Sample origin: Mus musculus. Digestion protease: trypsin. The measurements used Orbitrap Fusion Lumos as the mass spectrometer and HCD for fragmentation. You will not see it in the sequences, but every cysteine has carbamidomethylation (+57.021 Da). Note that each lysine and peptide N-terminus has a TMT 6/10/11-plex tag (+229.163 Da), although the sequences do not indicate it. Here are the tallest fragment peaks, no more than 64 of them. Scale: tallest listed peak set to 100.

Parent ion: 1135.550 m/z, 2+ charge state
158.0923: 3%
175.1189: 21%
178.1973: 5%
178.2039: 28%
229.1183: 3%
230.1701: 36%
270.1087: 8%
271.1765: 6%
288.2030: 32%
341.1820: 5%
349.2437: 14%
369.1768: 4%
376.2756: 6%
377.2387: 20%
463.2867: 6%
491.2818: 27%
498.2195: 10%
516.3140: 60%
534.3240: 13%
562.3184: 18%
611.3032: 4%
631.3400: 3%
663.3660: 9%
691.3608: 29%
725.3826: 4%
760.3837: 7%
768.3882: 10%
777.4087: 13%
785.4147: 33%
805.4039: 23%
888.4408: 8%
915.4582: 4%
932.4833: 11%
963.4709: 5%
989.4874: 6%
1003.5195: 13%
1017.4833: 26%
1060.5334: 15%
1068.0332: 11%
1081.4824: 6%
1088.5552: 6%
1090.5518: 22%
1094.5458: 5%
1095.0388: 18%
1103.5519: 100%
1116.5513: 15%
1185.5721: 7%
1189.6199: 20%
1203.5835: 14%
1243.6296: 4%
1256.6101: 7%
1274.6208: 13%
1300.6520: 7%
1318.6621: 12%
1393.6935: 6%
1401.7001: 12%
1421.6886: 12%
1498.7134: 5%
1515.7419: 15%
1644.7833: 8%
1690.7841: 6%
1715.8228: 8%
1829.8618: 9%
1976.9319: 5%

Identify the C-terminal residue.
Arginine, written R.

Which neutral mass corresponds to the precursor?
2269.085 Da, which is the difference m/z − 1.00728 multiplied by 2.

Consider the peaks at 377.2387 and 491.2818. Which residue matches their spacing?
The step is 114.0431; asparagine (N) has residue mass 114.0429 and matches it.

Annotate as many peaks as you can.
175.1189 is y1 +R; 288.2030 is y2 +I; 516.3140 is y4 +VE; 631.3400 is y5 +D; 785.4147 is y7 +PG; 932.4833 is y8 +F; 1003.5195 is y9 +A; 1090.5518 is y10 +S; 1189.6199 is y11 +V; 1318.6621 is y12 +E; 377.2387 is b1 +F; 491.2818 is b2 +N; 562.3184 is b3 +A; 691.3608 is b4 +E; 805.4039 is b5 +N; 1081.4824 is b7 +M(+15.99)E; 158.0923 is y1-NH3; 271.1765 is y2-NH3; 768.3882 is y7-NH3; 915.4582 is y8-NH3; 1300.6520 is y12-H2O; 1401.7001 is y13-CH4SO; 1515.7419 is y14-CH4SO; 1644.7833 is y15-CH4SO; 1690.7841 is y15-H2O; 1715.8228 is y16-CH4SO; 1829.8618 is y17-CH4SO; 888.4408 is b6-CH4SO; 1017.4833 is b7-CH4SO; 1116.5513 is b8-CH4SO; 1203.5835 is b9-CH4SO; 1274.6208 is b10-CH4SO; 1421.6886 is b11-CH4SO; 349.2437 is a1; 463.2867 is a2; 534.3240 is a3; 663.3660 is a4; 777.4087 is a5; 1103.5519 is precursor-CH4SO++; 229.1183 is int(EV); 270.1087 is int(PGD); 369.1768 is int(PGDV); 498.2195 is int(PGDVE); 611.3032 is int(PGDVEI); 230.1701 is cleaved tag

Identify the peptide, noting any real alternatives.
1. FNAENM(+15.99)EVSAFPGDVEIR - 99%